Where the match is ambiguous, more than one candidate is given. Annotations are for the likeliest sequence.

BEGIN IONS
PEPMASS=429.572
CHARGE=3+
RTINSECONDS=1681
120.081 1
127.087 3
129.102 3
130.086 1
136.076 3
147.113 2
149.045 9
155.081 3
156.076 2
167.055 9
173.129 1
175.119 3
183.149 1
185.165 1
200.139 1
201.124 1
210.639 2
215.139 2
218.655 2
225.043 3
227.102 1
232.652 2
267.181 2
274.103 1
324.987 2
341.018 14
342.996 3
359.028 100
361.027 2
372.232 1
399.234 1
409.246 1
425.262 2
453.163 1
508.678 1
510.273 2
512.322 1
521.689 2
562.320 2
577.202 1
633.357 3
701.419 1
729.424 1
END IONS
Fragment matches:
ion	m/z
y1	175.119
y3	425.262
y4	562.320
y5	633.357
y7++	409.246
y9++	510.273
b2	155.081
a2	127.087
Suggested sequence: GPISDALAHHLR
Posterior probability: 90%
Theoretical neutral mass: 1285.6891 Da | Bond coverage: 7 of 11 | Organism: Homo sapiens | Neutral mass: 1285.694 Da | Residues whose order the peaks leave open: G1-P2, S4-D5, A6-L7, H10-L11

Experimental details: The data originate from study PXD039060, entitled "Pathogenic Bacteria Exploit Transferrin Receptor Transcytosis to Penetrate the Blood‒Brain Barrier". The sample comes from Homo sapiens. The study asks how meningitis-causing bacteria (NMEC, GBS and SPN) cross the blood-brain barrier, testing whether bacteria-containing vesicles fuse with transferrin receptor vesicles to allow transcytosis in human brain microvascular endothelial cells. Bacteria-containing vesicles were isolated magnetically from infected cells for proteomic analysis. Cleaved with trypsin. These are HCD spectra acquired on Q Exactive HF.